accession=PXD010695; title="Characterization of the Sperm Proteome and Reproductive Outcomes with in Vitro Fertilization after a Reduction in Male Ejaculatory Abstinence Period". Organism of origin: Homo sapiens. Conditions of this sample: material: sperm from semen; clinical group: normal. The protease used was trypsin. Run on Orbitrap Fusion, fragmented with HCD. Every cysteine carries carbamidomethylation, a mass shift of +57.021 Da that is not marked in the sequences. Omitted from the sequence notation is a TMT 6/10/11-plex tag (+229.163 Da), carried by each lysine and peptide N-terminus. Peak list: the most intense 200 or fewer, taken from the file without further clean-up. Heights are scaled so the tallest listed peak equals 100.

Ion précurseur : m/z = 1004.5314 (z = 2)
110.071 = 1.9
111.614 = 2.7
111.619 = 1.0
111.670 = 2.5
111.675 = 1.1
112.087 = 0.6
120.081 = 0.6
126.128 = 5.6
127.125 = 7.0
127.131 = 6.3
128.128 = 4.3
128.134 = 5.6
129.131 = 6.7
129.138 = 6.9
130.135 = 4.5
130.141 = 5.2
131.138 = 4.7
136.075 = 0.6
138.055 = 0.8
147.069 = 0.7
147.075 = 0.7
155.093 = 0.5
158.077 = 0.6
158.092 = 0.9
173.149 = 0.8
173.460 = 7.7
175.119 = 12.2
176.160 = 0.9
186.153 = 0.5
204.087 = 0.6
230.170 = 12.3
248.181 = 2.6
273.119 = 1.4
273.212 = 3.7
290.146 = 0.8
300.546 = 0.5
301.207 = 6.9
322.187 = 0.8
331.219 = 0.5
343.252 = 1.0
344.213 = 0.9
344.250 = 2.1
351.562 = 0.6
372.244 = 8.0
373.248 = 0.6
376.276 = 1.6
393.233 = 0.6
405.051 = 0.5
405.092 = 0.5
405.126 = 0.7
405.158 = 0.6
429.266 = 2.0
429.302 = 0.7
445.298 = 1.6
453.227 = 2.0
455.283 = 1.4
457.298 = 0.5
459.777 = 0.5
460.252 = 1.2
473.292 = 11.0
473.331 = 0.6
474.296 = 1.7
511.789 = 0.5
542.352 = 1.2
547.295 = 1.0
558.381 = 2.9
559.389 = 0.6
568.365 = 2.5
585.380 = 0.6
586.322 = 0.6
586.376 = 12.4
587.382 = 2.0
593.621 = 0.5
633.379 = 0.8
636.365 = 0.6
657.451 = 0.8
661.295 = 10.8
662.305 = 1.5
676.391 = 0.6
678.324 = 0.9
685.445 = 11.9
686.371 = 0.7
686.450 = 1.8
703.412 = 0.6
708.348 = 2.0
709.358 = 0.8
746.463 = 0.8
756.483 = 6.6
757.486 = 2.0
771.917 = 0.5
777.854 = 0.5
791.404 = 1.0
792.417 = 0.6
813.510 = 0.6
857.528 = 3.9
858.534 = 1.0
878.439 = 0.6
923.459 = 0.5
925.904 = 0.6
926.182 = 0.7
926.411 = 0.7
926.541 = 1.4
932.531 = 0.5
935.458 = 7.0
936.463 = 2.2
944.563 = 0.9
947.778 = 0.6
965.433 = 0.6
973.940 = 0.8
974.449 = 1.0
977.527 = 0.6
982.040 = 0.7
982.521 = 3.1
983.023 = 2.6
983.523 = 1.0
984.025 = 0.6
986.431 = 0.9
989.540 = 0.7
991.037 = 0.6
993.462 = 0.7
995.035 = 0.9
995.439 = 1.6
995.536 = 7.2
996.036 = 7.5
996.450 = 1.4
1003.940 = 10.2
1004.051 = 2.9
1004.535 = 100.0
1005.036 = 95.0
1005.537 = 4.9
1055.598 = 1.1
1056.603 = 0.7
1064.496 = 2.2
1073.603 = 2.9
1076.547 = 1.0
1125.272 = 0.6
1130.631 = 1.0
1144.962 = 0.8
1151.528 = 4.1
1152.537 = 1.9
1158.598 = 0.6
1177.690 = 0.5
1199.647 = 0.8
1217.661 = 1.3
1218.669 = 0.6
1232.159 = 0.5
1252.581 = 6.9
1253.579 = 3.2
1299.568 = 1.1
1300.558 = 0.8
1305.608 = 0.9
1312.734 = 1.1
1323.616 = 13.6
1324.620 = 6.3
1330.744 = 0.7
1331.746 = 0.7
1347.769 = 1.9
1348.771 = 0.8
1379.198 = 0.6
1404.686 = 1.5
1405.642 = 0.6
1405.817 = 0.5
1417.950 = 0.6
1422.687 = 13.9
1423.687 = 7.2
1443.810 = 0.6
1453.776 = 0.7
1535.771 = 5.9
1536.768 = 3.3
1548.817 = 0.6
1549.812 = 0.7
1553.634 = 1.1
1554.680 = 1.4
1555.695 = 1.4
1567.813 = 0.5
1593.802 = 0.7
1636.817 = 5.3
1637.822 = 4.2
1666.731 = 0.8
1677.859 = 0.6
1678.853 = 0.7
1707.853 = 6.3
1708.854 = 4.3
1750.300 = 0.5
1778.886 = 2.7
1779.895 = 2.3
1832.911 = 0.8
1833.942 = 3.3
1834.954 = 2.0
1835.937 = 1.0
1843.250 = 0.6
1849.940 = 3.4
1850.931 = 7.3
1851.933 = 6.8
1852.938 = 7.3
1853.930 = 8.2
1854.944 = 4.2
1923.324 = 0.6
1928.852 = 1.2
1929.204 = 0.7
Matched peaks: 175.119 = y1, 290.146 = y2, 460.252 = y4, 678.324 = y5, 791.404 = y6, 878.439 = y7, 935.458 = y8, 1064.496 = y9, 1151.528 = y10, 1252.581 = y11, 1323.616 = y12, 1422.687 = y13, 1535.771 = y14, 1636.817 = y15, 1707.853 = y16, 301.207 = b1, 372.244 = b2, 473.292 = b3, 586.376 = b4, 685.445 = b5, 756.483 = b6, 857.528 = b7, 944.563 = b8, 1073.603 = b9, 1130.631 = b10, 1217.661 = b11, 1330.744 = b12, 1548.817 = b13, 1833.942 = b16, 158.092 = y1-NH3, 273.119 = y2-NH3, 661.295 = y5-NH3, 1305.608 = y12-H2O, 1404.686 = y13-H2O, 455.283 = b3-H2O, 568.365 = b4-H2O, 1055.598 = b9-H2O, 1199.647 = b11-H2O, 1312.734 = b12-H2O, 273.212 = a1, 344.250 = a2, 445.298 = a3, 558.381 = a4, 657.451 = a5, 1004.535 = precursor++, 112.087 = imm(R-NH3), 230.170 = intact tag, 126.128 = reporter, 127.125 = reporter, 127.131 = reporter, 128.128 = reporter, 128.134 = reporter, 129.131 = reporter, 129.138 = reporter, 130.135 = reporter, 130.141 = reporter, 131.138 = reporter, 373.248 = b2 isotope, 474.296 = b3 isotope, 559.389 = a4 isotope, 587.382 = b4 isotope, 686.450 = b5 isotope, 757.486 = b6 isotope, 858.534 = b7 isotope, 936.463 = y8 isotope, 1005.036 = precursor++ isotope, 1005.537 = precursor++ 2nd isotope, 1056.603 = b9-H2O isotope, 1152.537 = y10 isotope, 1218.669 = b11 isotope, 1253.579 = y11 isotope, 1324.620 = y12 isotope, 1331.746 = b12 isotope, 1423.687 = y13 isotope, 1536.768 = y14 isotope, 1549.812 = b13 isotope, 1637.822 = y15 isotope, 1708.854 = y16 isotope, 1834.954 = b16 isotope
First choice: AATIVATSEGSLW[Dioxidation]GLDR [good]
Modifications: dioxidation on W13
Chemical formula: C84[13C]4H143N22[15N]O30
Matched intensity: 74%
Bonds covered: 15 of 16
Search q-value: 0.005
Protein: cAMP-dependent protein kinase type II-alpha regulatory subunit (PRKAR2A, P13861)
Protein positions: 218-234
Observed mass: 2007.048 Da
Order taken from the database: G14-L15